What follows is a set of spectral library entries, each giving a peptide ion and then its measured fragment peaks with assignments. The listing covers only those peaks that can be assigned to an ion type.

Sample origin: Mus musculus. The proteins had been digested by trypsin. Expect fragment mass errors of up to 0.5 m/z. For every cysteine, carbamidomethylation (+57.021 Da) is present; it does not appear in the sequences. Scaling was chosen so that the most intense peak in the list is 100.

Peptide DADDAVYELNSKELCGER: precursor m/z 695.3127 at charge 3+
[159.06:100] [a2];[175.14:40] [y1];[187.09:58] [b2];[302.16:58] [b3];[603.49:52] [y10++];[652.33:30] [b12-H2O++];[667.75:54] [y11++];[749.59:78] [y12++];[763.34:62] [y6];[978.48:45] [y8]
[1092.52:49] [y9];[1205.59:43] [y10]
Match confidence: near certain